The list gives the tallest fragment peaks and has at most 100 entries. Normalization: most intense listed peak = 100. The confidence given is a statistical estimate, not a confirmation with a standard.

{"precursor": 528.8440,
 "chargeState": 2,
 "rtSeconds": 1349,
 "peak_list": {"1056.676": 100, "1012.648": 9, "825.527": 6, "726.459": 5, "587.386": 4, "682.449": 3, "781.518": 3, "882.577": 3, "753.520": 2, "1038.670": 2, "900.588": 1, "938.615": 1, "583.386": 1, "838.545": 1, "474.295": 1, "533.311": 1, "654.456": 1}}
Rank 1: TLVRIVVTR (confidence 99%)
Modifications: none; Mass error: -7.6 ppm; Explained intensity: 90%; Backbone bonds with an ion: 5 of 8; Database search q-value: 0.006; Source protein: Annexin A7 (ANXA7, P20073); Protein positions: 438-446; Precursor neutral mass: 1055.673 Da; Order not fixed by the main ion series: T1-R4
Assignments:
* 1056.676 = prec
* 825.527 = y7-NH3
* 726.459 = y6-NH3
* 587.386 = y5
* 682.449 = b6
* 781.518 = b7
* 882.577 = b8
* 753.520 = a7
* 938.615 = y8-NH3
* 583.386 = b5
* 474.295 = y4
* 654.456 = a6

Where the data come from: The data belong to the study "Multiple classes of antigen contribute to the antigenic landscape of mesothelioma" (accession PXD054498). The sample was taken from Homo sapiens. Sample details: material: pleural effusion cells; clinical group: epithelioid malignant pleural mesothelioma; extract: HLA class I peptides (W6/32 immunoprecipitation). Protease: none. Measured on Bruker Daltonics timsTOF series.